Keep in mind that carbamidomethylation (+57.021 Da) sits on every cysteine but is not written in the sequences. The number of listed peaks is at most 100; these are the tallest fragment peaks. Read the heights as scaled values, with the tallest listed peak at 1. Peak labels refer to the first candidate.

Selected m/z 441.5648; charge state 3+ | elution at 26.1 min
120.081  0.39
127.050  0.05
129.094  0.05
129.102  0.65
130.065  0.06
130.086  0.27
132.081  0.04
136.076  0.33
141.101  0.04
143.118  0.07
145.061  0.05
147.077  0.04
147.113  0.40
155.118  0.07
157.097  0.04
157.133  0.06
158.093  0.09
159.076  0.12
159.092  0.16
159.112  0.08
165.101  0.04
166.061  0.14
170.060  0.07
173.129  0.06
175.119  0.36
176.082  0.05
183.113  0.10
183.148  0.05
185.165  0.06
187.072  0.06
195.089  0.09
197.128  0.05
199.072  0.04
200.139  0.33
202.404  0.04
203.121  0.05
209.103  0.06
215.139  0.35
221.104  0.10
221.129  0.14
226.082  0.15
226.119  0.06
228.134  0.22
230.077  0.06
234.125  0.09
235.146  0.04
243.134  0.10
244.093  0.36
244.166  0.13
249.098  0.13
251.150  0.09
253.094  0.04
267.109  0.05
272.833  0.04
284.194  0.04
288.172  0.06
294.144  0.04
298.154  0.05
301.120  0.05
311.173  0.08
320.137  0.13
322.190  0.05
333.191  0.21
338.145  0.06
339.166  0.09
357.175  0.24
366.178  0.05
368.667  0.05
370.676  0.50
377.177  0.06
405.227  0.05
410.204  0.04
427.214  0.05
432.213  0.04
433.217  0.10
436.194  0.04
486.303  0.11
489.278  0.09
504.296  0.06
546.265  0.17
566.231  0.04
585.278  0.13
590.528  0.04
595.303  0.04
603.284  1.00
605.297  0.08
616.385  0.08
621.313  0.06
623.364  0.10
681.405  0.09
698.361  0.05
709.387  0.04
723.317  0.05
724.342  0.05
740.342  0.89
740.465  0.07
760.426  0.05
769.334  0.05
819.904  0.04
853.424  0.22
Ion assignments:
mz,ion
158.093,y1-NH3
175.119,y1
215.139,a2
243.134,b2
339.166,b3-H2O
357.175,b3
370.676,y7++
427.214,y8++
432.213,y3
546.265,y5
585.278,y6-H2O
603.284,y6
605.297,y11++
723.317,y7-NH3
740.342,y7
853.424,y8
Shortlist: {"IENLIHGGGQER": "firm"}
Precursor mass error: -1.0 ppm; Share of listed intensity explained: 35%; Bond coverage: 9 of 11; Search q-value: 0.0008; Measured neutral mass: 1321.673 Da

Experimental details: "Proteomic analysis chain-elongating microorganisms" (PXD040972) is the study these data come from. Recorded for this sample: organism: Clostridium kluyveri-dominated enrichment culture; material: cell pellet; medium: mineral medium. The peptides result from digestion with trypsin. The measurements used Q Exactive as the mass spectrometer and HCD for fragmentation.